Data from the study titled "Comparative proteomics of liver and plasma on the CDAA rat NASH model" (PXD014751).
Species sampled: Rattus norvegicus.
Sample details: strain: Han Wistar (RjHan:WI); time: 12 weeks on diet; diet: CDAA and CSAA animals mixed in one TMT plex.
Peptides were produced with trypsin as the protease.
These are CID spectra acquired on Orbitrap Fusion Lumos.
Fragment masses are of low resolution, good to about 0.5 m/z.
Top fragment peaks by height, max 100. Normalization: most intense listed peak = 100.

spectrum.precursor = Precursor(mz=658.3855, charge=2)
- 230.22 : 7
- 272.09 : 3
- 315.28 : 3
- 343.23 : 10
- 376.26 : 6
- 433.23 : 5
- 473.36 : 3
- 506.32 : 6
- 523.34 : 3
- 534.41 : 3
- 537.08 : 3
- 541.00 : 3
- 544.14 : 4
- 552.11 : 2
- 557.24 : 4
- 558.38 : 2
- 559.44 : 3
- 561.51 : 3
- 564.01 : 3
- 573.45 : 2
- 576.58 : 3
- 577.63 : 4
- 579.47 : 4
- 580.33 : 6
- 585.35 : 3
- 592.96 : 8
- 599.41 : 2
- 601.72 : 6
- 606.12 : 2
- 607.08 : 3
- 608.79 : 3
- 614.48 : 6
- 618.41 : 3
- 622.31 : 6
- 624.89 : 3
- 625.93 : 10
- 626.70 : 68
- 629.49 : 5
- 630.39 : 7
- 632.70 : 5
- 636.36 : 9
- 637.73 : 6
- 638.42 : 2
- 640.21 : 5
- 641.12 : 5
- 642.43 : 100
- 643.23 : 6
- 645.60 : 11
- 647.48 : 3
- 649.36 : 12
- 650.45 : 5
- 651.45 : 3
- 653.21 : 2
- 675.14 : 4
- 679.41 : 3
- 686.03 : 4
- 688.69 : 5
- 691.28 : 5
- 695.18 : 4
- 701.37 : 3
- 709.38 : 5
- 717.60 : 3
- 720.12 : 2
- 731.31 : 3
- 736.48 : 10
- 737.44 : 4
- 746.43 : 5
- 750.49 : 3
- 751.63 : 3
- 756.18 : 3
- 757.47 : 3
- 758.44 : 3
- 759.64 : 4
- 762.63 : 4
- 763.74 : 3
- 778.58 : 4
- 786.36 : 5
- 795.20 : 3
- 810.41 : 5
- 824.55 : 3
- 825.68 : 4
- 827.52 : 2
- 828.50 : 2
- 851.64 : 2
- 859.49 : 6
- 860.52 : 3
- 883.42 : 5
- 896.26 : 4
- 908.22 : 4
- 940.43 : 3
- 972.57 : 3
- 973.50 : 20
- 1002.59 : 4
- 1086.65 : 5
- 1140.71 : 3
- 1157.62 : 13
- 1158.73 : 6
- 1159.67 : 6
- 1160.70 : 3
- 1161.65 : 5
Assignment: [TMT6plex]-IYTEFGK[TMT6plex] 0.80; or none of these 0.20
Observed mass: 1314.756 Da
Peak labels: 315.28 a1 | 343.23 b1 | 376.26 y1 | 433.23 y2 | 506.32 b2 | 580.33 y3 | 649.36 prec-H2O++ | 709.38 y4 | 736.48 b4 | 737.44 b4 isotope | 810.41 y5 | 883.42 b5 | 940.43 b6 | 973.50 y6